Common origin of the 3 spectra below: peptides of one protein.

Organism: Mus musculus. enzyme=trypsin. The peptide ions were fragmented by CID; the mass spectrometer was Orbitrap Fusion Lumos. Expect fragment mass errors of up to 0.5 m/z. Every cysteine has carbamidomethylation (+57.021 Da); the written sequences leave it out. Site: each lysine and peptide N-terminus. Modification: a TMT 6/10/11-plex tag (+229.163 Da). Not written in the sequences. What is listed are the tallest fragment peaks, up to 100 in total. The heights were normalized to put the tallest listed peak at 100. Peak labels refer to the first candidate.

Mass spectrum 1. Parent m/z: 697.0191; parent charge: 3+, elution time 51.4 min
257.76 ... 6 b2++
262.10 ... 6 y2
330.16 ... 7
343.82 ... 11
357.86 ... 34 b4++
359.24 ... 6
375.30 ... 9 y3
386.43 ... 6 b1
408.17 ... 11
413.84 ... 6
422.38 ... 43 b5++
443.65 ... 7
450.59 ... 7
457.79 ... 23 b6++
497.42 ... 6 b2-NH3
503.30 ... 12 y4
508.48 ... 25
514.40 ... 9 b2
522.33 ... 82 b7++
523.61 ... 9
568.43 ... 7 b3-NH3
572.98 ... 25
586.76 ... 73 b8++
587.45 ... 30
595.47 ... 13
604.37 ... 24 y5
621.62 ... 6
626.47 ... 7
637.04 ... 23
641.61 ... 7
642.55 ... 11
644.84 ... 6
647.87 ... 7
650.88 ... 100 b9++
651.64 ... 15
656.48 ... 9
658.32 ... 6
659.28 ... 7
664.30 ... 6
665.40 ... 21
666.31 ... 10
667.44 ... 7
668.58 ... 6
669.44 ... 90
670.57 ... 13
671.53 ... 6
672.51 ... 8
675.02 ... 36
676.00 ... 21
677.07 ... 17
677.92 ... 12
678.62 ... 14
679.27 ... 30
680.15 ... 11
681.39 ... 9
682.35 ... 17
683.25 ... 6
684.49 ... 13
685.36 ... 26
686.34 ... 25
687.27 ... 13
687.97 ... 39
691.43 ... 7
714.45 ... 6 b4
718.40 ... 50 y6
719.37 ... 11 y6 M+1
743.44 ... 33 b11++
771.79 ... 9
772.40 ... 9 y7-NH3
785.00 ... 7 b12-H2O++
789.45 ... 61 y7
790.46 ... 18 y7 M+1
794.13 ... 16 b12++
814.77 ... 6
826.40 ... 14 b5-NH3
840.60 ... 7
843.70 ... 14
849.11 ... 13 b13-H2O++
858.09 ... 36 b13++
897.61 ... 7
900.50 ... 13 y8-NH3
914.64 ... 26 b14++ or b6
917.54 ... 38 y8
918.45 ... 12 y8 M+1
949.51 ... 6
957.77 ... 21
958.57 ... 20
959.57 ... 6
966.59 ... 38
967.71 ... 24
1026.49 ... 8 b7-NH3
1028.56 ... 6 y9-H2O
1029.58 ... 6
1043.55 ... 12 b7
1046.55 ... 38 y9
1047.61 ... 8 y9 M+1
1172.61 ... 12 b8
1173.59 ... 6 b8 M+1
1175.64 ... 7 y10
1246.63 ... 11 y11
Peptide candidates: {"RQAEEAEEQANTQLSR": "99%"}

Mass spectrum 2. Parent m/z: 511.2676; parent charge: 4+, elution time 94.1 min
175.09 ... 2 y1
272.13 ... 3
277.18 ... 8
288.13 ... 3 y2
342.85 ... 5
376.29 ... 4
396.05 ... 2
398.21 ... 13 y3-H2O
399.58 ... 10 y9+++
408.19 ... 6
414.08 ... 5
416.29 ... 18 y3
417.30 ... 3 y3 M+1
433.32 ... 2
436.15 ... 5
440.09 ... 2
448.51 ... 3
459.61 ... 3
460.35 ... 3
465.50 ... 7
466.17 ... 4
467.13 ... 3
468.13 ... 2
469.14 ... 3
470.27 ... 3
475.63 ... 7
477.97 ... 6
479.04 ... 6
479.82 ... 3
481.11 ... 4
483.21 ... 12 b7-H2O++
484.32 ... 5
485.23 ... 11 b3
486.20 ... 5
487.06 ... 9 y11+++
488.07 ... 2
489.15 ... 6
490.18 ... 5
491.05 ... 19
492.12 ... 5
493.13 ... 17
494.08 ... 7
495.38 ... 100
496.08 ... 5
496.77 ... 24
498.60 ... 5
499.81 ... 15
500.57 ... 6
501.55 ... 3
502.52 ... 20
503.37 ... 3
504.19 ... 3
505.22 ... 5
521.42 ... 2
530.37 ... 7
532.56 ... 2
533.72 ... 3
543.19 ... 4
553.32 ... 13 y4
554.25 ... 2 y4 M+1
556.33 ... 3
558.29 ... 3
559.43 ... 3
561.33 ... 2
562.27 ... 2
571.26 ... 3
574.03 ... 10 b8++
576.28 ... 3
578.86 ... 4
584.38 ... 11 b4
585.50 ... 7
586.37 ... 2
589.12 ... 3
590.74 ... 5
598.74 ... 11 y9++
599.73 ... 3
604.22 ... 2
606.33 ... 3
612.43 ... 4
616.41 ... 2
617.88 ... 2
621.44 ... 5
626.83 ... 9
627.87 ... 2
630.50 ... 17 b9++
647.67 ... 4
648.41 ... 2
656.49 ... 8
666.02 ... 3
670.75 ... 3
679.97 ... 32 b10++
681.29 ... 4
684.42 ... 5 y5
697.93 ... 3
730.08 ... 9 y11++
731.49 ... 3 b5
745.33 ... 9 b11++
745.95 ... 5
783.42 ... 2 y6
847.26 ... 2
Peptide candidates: {"TPGVM(ox)DHYLVMHQLR": "99%"}

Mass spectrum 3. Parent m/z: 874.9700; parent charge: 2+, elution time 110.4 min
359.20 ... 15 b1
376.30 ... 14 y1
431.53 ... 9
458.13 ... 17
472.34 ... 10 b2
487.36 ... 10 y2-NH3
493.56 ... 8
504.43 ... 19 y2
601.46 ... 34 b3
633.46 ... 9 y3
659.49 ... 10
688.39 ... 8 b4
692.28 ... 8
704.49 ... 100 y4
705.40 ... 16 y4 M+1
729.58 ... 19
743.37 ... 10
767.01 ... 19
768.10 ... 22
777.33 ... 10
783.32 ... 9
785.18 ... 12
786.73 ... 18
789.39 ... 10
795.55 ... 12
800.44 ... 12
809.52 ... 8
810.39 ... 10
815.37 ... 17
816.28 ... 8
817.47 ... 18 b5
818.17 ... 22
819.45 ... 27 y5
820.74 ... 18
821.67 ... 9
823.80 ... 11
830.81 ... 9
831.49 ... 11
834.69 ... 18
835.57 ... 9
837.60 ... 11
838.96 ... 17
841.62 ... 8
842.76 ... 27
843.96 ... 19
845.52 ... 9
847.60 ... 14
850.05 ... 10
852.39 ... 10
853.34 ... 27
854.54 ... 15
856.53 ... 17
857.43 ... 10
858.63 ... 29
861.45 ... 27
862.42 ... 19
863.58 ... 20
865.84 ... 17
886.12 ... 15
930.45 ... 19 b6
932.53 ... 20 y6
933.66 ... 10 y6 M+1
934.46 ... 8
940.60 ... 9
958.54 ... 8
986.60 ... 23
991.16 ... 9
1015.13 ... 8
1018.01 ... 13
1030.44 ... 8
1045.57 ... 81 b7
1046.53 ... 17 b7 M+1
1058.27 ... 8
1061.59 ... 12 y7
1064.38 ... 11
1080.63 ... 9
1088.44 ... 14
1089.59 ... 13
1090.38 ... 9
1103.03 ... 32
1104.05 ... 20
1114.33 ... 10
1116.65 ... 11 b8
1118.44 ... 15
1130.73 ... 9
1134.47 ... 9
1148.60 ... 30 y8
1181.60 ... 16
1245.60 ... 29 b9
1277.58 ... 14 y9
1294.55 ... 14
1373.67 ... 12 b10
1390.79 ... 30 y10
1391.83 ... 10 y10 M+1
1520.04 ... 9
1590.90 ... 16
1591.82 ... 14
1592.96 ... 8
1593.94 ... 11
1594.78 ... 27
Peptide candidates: {"ELESELDAEQK": "99%"}

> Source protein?
Myosin, heavy polypeptide 13, skeletal muscle (Myh13, B1AR69).